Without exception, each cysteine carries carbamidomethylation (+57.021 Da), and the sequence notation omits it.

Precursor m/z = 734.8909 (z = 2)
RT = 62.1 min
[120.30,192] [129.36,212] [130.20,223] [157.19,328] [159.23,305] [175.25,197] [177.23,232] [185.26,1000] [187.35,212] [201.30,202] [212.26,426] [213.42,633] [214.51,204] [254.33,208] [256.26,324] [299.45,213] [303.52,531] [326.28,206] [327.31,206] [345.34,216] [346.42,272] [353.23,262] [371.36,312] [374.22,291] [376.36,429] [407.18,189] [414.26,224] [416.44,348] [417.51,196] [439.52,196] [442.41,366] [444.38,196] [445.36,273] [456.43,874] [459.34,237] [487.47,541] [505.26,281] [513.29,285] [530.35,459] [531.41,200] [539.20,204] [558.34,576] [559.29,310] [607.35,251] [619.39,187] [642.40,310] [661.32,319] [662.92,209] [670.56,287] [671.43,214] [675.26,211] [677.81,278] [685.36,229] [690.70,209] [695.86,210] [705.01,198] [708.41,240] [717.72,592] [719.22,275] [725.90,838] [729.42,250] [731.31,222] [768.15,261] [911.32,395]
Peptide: ALACAAPPLVGWSR - firm
Bond coverage: 8 of 13 | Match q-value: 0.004 | Species: Mus musculus | Measured neutral mass: 1467.767 Da | Cleavage: one end was not made by the enzyme | Order not fixed by the main ion series: A1-L2, L9-V10, G11-S13
Peak assignments: 175.25 -> y1, 505.26 -> y4, 717.72 -> y6, 911.32 -> y8, 456.43 -> y8^2+, 185.26 -> b2, 256.26 -> b3, 416.44 -> b4, 487.47 -> b5, 558.34 -> b6, 157.19 -> a2, 459.34 -> a5, 725.90 -> precursor-H2O^2+, 159.23 -> imm W

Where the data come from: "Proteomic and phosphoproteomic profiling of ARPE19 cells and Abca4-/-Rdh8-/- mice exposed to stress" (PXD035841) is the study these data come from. Organisms in this study: Homo sapiens and Mus musculus. Sample details: genotype: Abca4-/-Rdh8-/- double knockout; material: retina. Digestion of the proteins employed trypsin. Instrument = Orbitrap Fusion Lumos; fragmentation = HCD. Fragment masses are of low resolution, good to about 0.5 m/z.